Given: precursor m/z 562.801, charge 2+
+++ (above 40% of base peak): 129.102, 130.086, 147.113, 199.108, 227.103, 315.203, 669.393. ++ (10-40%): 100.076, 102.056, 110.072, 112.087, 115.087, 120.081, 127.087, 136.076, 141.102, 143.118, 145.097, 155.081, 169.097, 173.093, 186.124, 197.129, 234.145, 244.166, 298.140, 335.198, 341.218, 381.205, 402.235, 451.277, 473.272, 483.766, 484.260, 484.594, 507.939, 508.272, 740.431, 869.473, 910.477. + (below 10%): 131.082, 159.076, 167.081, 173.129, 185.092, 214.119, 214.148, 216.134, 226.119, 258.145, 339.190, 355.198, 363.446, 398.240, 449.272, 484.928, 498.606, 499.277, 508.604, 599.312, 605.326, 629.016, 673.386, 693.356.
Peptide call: ASPEAPVASPAK
Match probability: 99%
Modifications: none | Molecular formula: C49H81N13O17 | Calculated monoisotopic mass: 1123.5873 Da | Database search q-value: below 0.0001 | Protein match: PDZ domain-containing protein 2 (Pdzd2, E9Q1M1) | Position in protein: 1844-1855 | Species: Mus musculus | Measured neutral mass: 1123.587 Da
Explained peaks: {"102.056": "E immonium", "129.102": "y_1-H2O", "130.086": "y_1-NH3", "131.082": "a_2", "147.113": "y_1", "159.076": "b_2", "258.145": "int. VAS", "298.140": "int. PEA", "315.203": "y_3", "335.198": "y_7²⁺", "355.198": "int. PVAS", "402.235": "y_4", "473.272": "y_5", "483.766": "y_10²⁺", "669.393": "y_7", "740.431": "y_8", "869.473": "y_9"}

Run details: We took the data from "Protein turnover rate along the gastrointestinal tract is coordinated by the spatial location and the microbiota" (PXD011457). The analysed material came from Mus musculus. The sample: fraction: SAX fraction pH 11. Peptides were produced with trypsin as the protease. Fragment ions were generated by HCD.